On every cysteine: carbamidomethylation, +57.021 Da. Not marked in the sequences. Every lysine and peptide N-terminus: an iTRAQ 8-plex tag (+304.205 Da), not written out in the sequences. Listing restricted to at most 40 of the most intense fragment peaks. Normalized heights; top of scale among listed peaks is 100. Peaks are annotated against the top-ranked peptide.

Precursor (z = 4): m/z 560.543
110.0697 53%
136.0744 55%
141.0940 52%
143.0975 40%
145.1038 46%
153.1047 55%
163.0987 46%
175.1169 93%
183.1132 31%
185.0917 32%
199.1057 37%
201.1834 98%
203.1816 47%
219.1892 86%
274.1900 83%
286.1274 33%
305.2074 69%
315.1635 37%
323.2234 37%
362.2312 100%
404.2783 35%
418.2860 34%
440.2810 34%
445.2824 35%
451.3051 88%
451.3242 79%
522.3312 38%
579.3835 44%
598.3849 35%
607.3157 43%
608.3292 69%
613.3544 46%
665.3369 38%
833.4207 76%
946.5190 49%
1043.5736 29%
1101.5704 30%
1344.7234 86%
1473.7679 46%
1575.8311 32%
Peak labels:
175.12	y1 +R
274.19	y2 +V
607.32	y5 +GFE
833.42	y7 +PE
1344.72	y11
1473.77	y12 +E
362.23	b1 +G
665.34	b4 +TSD
ID: GTSDTEELRLPEGFEVR (prob. 99%)
Mods: only the fixed ones
Molecular formula: C89[13C]7H155N26[15N]O34
Calculated monoisotopic mass: 2238.1435 Da
Share of listed intensity explained: 27%
Bonds covered: 8 of 16
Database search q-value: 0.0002
Neutral mass: 2238.143 Da

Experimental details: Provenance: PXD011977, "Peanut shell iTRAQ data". Taxon: Arachis hypogaea. Experimental condition: run type: fraction series; material: shell; extract: high-pH reversed-phase peptide fraction; itraq channels: mixed treatment conditions. Proteins were subjected to digestion with trypsin. The mass spectrometer was TripleTOF 5600.